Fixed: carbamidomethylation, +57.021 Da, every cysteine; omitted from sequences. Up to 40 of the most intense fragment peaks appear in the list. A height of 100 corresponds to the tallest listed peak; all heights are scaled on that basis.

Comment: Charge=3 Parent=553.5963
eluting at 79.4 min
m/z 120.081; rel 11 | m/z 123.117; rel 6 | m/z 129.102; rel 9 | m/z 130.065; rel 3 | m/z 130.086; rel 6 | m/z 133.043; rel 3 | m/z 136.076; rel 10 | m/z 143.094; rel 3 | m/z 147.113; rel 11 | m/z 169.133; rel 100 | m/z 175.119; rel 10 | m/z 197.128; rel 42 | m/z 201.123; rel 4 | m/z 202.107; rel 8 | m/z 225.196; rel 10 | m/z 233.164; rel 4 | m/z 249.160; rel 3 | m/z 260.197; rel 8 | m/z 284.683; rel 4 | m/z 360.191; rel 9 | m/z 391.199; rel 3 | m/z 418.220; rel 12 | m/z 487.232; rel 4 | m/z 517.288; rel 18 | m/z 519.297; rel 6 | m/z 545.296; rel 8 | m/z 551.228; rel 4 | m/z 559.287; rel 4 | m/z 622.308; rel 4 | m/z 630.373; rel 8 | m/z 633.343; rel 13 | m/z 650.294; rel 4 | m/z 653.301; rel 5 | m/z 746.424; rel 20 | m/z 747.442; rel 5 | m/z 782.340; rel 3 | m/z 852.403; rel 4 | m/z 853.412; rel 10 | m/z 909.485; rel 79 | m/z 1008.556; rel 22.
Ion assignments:
517.288 y4
418.220 y3
175.119 y1
630.373 y5
653.301 b5
133.043 Imm-C(cam)
782.340 b6
Assignment: (ac)-SHSWLESCIVGWR - 35%
Precursor neutral mass: 1657.767 Da

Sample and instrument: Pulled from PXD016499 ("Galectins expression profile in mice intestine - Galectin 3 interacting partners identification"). In terms of species, the sample is from Mus musculus. Experimental condition: strain: C57BL/6; material: jejunum enterocytes. Digest: trypsin. Dissociation method: HCD.